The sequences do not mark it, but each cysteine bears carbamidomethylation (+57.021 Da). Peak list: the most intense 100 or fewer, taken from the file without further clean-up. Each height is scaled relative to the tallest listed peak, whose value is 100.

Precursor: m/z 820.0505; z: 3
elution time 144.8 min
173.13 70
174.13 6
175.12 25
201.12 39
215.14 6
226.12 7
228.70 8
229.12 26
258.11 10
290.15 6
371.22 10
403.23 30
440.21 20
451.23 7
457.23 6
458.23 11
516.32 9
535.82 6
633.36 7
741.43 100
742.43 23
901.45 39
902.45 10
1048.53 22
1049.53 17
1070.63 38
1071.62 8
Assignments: 175.12 = y1 +R | 290.15 = y2 +D | 403.23 = y3 +L | 516.32 = y4 +I | 741.43 = y6 +PQ | 371.22 = y6^2+ | 901.45 = y7 +C | 451.23 = y7^2+ | 1048.53 = y8 +F | 201.12 = b2 +SI | 458.23 = b5 +ADA | 440.21 = b5-H2O | 173.13 = a2 | 226.12 = int(PQ) | 229.12 = int(VE) | 258.11 = int(ADA) | 174.13 = a2 iso1 | 742.43 = y6 iso1 | 902.45 = y7 iso1 | 1049.53 = y8 iso1
Candidate sequences:
  SIADAVEYSLSNCFCPQILDR (fairly confident, 90%)
Modifications: only the fixed ones | Theoretical neutral mass: 2457.1304 Da | Error: -0.3 ppm | Intensity explained: 86% | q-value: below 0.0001 | Source protein: Protein MAK10 homolog (natc-1, O17003) | Neutral mass: 2457.130 Da

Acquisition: Organism of origin: Caenorhabditis elegans. Conditions of this sample: material: whole animals, neuronal proteins labelled by TurboID; genotype: pan-neuronal pkc-1(A160E) gain of function; pan-neuronal TurboID; time: young adult; extract: streptavidin-enriched proteins, total peptides. The peptides result from digestion with trypsin. For these measurements the instrument was Q Exactive HF and fragmentation was done by HCD.